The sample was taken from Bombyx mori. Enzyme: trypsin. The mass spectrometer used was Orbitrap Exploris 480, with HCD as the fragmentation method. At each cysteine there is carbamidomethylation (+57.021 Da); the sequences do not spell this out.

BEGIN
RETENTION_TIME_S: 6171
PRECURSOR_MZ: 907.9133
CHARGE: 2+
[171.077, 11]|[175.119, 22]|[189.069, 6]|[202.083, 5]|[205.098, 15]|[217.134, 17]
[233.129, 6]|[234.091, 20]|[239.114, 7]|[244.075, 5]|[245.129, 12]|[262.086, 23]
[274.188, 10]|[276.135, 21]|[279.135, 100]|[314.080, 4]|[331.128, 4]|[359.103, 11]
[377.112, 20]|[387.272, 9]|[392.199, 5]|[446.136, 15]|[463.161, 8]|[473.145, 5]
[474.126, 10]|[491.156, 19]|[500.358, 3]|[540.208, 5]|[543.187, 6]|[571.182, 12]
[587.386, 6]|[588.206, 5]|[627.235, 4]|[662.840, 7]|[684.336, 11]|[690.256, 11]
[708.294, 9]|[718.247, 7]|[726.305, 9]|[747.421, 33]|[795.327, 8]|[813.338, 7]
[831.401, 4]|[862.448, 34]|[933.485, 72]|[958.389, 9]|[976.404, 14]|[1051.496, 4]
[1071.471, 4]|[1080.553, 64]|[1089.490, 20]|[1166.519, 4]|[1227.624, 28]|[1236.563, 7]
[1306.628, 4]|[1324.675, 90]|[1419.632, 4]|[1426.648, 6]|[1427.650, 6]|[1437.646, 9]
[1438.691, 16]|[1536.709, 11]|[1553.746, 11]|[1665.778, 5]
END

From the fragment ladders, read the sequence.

The 2+ precursor at m/z 907.9133 corresponds to a neutral mass of 1813.812 Da.

y series (read from the C-terminus; start 19.018, water plus a proton):
y1 175.119: +156.101 = R
y2 274.188: +99.069 = V
y3 387.272: +113.084 = L/I
y4 500.358: +113.086 = L/I
y5 587.386: +87.028 = S
y6 747.421: +160.035 = C(+57.02)
y7 862.448: +115.027 = D
y8 933.485: +71.037 = A
y9 1080.553: +147.068 = F
y10 1227.624: +147.071 = F
y11 1324.675: +97.051 = P
y13 1553.746: +229.071 = possibly D + N
MH+ exceeds the last y ion by 261.07, corresponding to possibly C(+57.02) + T, or M(+15.99) + N

Stepping through the b ions from the N-terminus, beginning from a proton (1.007):
b2 262.086: +261.079 = possibly C(+57.02) + T, or M(+15.99) + N
b3 377.112: +115.026 = D
b4 491.156: +114.044 = N
b5 588.206: +97.050 = P

The steps fix <gap 261.079>DNPFFADCSLLVR, where a mass stands for residues that they leave open. L = Leu or Ile.

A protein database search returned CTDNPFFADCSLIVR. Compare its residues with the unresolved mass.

- C(+57.02)T: calculated 261.078, observed 261.079
Calculated mass 1813.813 Da; observed 1813.812 Da.

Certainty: 0.99
Explained peaks:
- y(1), 175.12
- int(PF-CO), 217.13
- a(2), 234.09
- b(2)-H2O, 244.08
- int(PF), 245.13
- b(2), 262.09
- y(2), 274.19
- int(TDN), 331.13
- b(3)-H2O, 359.10
- b(3), 377.11
- y(3), 387.27
- int(PFF), 392.20
- a(4), 463.16
- b(4)-H2O, 473.15
- b(4)-NH3, 474.13
- b(4), 491.16
- y(4), 500.36
- b(5)-NH3, 571.18
- y(5), 587.39
- b(5), 588.21
- y(11)²⁺, 662.84
- b(6)-NH3, 718.25
- y(6), 747.42
- y(7), 862.45
- y(8), 933.49
- y(9), 1080.55
- y(10), 1227.62
- y(11), 1324.68
- y(13)-NH3, 1536.71
- y(13), 1553.75